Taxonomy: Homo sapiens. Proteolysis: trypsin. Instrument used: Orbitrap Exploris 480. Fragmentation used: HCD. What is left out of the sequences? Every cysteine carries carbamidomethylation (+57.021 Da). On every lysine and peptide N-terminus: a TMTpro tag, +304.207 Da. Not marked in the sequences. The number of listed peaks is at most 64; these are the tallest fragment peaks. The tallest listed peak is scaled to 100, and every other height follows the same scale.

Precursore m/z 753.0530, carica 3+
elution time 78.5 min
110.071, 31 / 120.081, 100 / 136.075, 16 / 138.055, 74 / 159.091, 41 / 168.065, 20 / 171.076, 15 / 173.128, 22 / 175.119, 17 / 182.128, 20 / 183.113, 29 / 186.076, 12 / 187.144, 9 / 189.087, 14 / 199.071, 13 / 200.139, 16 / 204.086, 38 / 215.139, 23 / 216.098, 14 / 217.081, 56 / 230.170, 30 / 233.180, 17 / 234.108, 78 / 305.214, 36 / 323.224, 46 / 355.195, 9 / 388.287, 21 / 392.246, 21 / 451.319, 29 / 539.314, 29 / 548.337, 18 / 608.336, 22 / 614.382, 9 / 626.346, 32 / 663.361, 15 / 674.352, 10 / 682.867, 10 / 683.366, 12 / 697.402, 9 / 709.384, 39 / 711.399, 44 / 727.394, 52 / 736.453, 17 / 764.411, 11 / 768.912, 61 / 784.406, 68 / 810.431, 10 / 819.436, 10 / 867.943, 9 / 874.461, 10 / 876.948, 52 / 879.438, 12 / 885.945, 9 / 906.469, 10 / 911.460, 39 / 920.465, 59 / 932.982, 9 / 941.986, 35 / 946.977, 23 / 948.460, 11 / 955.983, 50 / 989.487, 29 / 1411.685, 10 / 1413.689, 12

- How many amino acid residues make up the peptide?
  15 residues in total.

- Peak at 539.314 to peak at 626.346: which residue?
  It works out to 87.032, which fits serine (S) (residue mass 87.032).

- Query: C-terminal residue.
  N (asparagine).

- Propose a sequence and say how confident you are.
  SFSTFDKDTDSAITN - 99%

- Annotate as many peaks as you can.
  234.108 = y2+, 392.246 = b1+, 539.314 = b2+, 626.346 = b3+, 727.394 = b4+, 874.461 = b5+, 989.487 = b6+, 711.399 = b7++, 768.912 = b8++, 819.436 = b9++, 876.948 = b10++, 920.465 = b11++, 955.983 = b12++, 216.098 = y2-H2O+, 217.081 = y2-NH3+, 608.336 = b3-H2O+, 709.384 = b4-H2O+, 810.431 = b9-H2O++, 867.943 = b10-H2O++, 911.460 = b11-H2O++, 946.977 = b12-H2O++, 171.076 = int(ST-H2O), 187.144 = int(IT-CO), 189.087 = int(ST), 215.139 = int(IT), 548.337 = int(DK), 663.361 = int(DKD), 764.411 = int(DKDT), 120.081 = F immonium, 305.214 = whole tag

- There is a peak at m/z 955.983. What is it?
  The ion observed at m/z 955.983 is b12++. It represents the first 12 residues (SFSTFDKDTDSA), charge 2+.

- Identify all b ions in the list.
  b1, b2, b3, b4, b5, b6, b7, b8, b9, b10, b11 and b12.